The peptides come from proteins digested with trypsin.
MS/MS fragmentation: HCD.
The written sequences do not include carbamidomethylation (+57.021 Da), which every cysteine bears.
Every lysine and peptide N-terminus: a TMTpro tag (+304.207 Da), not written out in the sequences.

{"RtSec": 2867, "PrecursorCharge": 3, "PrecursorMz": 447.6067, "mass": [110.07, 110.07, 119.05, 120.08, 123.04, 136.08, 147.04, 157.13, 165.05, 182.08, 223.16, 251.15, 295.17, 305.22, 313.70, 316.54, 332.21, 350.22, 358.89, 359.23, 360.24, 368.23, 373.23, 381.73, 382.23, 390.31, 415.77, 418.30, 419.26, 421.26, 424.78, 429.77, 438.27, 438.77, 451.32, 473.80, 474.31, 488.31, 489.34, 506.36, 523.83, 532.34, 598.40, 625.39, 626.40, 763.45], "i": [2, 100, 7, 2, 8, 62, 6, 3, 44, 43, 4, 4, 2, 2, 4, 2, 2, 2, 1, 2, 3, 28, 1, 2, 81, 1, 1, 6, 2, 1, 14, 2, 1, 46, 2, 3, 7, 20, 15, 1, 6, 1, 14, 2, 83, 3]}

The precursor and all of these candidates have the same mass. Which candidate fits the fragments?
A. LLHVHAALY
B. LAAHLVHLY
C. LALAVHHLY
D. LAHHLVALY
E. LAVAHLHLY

Answer: D, LAHHLVALY. Tally of matched b and y ions: 5 for A, 5 for B, 5 for C, 11 for D and 5 for E.

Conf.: 99%
Fragment matches: 110.07 [imm(H)], 136.08 [imm(Y)], 182.08 [y1], 223.16 [int. HL-CO], 251.15 [int. HL], 295.17 [y2], 305.22 [cleaved tag], 313.70 [b3++], 350.22 [int. HLV], 373.23 [b4-H2O++], 382.23 [b4++], 390.31 [a1], 418.30 [b1], 421.26 [int. HLVA], 429.77 [b5-H2O++], 438.77 [b5++], 488.31 [b6++], 489.34 [b2], 523.83 [b7++], 598.40 [a3], 626.40 [b3], 763.45 [b4]